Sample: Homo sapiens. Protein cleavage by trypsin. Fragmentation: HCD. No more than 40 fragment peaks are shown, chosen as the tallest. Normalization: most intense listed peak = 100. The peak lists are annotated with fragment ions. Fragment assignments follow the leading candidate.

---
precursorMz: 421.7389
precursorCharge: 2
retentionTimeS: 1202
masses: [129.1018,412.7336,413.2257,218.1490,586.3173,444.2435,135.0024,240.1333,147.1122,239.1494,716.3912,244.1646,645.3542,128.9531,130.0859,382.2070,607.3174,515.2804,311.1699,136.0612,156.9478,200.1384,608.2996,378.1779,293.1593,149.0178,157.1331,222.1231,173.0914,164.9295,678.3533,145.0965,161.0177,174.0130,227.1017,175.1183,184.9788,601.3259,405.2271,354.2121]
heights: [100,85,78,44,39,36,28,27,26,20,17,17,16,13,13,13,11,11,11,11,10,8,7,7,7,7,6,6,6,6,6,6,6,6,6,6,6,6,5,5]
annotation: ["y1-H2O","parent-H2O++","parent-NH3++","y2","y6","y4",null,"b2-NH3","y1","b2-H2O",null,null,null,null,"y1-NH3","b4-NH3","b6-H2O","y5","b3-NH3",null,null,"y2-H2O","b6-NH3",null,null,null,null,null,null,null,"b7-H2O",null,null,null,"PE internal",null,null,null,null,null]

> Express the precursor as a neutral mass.
841.463 Da, found by subtracting 1.00728 from the m/z and multiplying the difference by 2.

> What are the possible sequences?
{"QKAAPEAK": "99%"}

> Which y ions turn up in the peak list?
y1, y2, y4, y5 and y6.

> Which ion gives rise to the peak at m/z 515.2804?
m/z: 515.2804 | Ion: y5 | Description: the last 5 residues (APEAK), charge 1+